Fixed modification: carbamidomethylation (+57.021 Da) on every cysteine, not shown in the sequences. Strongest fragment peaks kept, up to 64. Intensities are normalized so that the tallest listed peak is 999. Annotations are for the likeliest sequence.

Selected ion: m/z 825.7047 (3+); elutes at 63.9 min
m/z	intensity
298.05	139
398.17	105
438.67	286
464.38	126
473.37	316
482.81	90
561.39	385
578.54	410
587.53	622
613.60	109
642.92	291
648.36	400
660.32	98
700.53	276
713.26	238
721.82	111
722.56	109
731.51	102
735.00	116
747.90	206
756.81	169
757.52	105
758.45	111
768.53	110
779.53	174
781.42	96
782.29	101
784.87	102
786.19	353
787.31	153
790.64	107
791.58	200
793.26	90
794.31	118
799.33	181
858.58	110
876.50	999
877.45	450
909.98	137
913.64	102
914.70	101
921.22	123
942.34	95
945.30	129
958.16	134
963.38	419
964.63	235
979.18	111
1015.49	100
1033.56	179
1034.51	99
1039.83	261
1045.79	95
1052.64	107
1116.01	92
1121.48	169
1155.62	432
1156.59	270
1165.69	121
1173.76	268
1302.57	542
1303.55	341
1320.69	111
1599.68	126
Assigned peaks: b(3)+ 398.17, y(4)+ 464.38, y(5)+ 561.39, y(11)-H2O++ 578.54, y(11)++ 587.53, b(12)-H2O++ 642.92, y(6)+ 648.36, b(13)++ 700.53, y(14)++ 721.82, b(14)-H2O++ 747.90, y(7)+ 779.53, b(15)-H2O++ 791.58, y(8)-H2O+ 858.58, y(8)+ 876.50, y(8)+ isotope 877.45, b(18)++ 958.16, y(9)+ 963.38, b(9)-H2O+ 1015.49, b(9)+ 1033.56, b(9)+ isotope 1034.51, y(20)++ 1039.83, y(21)++ 1121.48, y(11)+ 1173.76, b(12)+ 1302.57, b(12)+ isotope 1303.55, b(15)+ 1599.68
First choice: YAYFN[-17.0265]GCSSPTAPLSPMSPPGYK [0.70]; alternatively none of these [0.30]
Observed mass: 2474.092 Da

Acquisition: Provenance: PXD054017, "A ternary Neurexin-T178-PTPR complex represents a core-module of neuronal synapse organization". Species listed for the study: Mus musculus and Rattus norvegicus. Sample conditions: material: brain membrane fraction; treatment: affinity purification with anti-NXPH3; method: Orbitrap Elite, CID top10. The peptides come from proteins digested with trypsin. Precursor fragmentation: CID. Fragment m/z values are accurate only to about 0.5.